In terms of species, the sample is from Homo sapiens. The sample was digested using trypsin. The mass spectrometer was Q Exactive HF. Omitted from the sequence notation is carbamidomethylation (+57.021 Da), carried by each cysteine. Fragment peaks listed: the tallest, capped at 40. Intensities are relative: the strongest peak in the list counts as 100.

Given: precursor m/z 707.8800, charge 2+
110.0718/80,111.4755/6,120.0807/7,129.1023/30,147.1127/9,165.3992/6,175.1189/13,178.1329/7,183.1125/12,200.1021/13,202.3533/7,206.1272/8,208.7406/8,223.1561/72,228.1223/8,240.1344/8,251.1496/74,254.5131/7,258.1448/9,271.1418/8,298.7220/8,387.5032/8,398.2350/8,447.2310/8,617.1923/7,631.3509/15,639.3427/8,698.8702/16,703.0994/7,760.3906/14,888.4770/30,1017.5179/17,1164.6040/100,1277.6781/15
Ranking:
1. HLFEKELAGQSR, 90%
Modified residues: none
Elemental formula: C62H99N19O19
Precursor mass error: +6.3 ppm
Matched intensity: 74%
From protein: Ladinin-1 (LAD1, O00515)
Location: 443-454
Organism: Homo sapiens
Neutral mass: 1413.745 Da
Fragment annotation:
- immonium H, 110.0718
- immonium F, 120.0807
- y(1), 175.1189
- a(2), 223.1561
- int EK-H2O, 240.1344
- b(2), 251.1496
- int EK, 258.1448
- y(4), 447.2310
- y(6), 631.3509
- y(11)++, 639.3427
- parent-H2O++, 698.8702
- y(7), 760.3906
- y(8), 888.4770
- y(9), 1017.5179
- y(10), 1164.6040
- y(11), 1277.6781